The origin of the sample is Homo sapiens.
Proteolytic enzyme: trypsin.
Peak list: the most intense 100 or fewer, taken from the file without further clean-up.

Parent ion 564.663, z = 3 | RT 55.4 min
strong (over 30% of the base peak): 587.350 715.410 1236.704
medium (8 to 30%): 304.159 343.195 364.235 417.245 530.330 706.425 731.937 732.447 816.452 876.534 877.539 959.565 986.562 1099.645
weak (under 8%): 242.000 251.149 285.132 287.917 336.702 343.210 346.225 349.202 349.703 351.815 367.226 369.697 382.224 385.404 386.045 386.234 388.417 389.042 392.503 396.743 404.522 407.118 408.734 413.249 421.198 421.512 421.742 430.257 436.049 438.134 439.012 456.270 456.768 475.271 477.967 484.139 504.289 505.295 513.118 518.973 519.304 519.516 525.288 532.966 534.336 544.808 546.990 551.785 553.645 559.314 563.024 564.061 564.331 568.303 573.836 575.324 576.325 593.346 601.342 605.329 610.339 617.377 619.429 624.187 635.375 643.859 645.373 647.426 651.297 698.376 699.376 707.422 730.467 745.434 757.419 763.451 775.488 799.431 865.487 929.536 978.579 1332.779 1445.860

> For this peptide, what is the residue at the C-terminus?
R (arginine).

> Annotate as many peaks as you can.
- y2 +ER, 304.159
- y3 +I, 417.245
- y4 +L, 530.330
- y5 +G, 587.350
- y6 +Q, 715.410
- y7 +T, 816.452
- y7++, 408.734
- y8 +L, 929.536
- y9 +G, 986.562
- y10 +L, 1099.645
- y11 +H, 1236.704
- y13++ +LL, 731.937
- b3 +TQL, 343.195
- b5 +LH, 593.346
- b6 +L, 706.425
- b7 +G, 763.451
- b7++, 382.224
- b8 +L, 876.534
- y6-NH3, 698.376
- y6-H2O++, 349.202
- y7-NH3, 799.431
- y8-H2O++, 456.270
- y11-NH3++, 610.339
- y12-NH3, 1332.779
- y13-NH3, 1445.860
- b5-H2O, 575.324
- b7-H2O, 745.434
- b8-NH3++, 430.257
- b9-H2O, 959.565
- b10-NH3++, 544.808
- LH internal, 251.149
- LLH internal, 364.235
- y6-H2O++ M+1, 349.703
- y8-H2O++ M+1, 456.768
- y6-NH3 M+1, 699.376
- b6 M+1, 707.422
- b8 M+1, 877.539

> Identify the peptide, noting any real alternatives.
1. TQLLHLGLTQGLIER (0.99)

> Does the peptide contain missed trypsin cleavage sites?
No missed sites.

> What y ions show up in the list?
y2, y3, y4, y5, y6, y7, y8, y9, y10, y11 and y13.

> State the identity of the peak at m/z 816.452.
m/z 816.452 = y7; the last 7 residues (TQGLIER), charge 1+.